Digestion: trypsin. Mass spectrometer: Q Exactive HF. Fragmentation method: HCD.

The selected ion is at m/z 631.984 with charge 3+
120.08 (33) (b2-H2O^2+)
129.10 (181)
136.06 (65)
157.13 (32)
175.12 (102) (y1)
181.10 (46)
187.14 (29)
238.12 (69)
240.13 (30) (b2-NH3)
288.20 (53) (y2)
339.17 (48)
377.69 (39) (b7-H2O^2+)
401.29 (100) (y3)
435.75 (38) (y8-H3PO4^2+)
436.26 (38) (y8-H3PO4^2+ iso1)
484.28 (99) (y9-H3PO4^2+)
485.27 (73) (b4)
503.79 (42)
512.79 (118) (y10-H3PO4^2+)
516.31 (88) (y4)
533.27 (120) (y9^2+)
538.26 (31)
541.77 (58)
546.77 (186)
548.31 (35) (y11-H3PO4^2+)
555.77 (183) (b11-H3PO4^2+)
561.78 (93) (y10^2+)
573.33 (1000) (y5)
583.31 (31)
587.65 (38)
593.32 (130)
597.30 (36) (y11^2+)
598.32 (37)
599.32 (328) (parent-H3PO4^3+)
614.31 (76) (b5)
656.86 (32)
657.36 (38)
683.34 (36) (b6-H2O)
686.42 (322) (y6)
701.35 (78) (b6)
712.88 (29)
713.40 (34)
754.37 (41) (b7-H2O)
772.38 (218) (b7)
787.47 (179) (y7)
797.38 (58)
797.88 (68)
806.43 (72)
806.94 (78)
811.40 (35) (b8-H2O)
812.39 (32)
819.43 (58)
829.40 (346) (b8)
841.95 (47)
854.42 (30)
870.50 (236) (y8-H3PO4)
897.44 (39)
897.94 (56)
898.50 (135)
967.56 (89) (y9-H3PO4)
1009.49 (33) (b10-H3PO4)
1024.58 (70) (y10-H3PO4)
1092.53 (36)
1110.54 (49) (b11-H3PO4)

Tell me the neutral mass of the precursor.
Taking the proton mass 1.00728 off the m/z and then multiplying by 3 gives 1892.930 Da.

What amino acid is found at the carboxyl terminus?
R, arginine.

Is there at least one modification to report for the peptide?
Yes, it has phosphorylation on T10.

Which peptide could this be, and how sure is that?
KQEVESAGPT(ph)TIGDLIR (confidence 98%)

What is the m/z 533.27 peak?
m/z 533.27: y9^2+, the last 9 residues (PTTIGDLIR), charge 2+.

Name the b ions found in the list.
b4, b5, b6, b7 and b8.

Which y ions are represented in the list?
y1, y2, y3, y4, y5, y6, y7, y9, y10 and y11.

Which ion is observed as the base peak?
For m/z 573.33, the assignment is y5: the last 5 residues (GDLIR), charge 1+.